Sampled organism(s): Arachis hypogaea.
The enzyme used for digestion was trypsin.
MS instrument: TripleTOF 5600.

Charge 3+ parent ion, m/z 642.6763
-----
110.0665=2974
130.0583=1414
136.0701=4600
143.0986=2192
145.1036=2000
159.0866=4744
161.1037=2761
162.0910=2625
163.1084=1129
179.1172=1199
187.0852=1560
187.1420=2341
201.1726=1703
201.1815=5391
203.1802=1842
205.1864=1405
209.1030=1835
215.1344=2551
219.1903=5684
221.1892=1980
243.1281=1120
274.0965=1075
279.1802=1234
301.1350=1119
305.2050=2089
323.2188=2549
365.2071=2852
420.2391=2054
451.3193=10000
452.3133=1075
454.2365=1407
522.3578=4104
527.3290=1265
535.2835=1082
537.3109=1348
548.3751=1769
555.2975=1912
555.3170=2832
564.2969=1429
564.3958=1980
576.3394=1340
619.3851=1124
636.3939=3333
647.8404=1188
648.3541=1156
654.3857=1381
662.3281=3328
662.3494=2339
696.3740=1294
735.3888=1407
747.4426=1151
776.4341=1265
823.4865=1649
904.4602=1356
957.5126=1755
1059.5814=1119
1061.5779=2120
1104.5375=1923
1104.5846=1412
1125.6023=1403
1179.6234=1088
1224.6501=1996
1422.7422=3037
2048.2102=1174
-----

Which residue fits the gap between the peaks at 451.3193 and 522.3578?
gap=71.0385; residue=alanine (A); residue mass=71.0371

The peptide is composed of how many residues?
The peptide is 15 residues long.

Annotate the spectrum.
y1 = 451.3193; y2 = 522.3578; b2 = 209.1030; b7 = 662.3281; b9 = 904.4602; b11 = 1104.5375

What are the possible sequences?
1. HAPEGAVLEAEWNAK(+304.21), 0.98

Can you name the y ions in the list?
y1 and y2.

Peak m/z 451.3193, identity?
Identity of m/z 451.3193: y1 - the last residue (K), charge 1+.

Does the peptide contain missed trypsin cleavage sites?
None.

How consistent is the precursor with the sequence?
Using the theoretical m/z of 642.6723, one obtains an error of +6.3 ppm.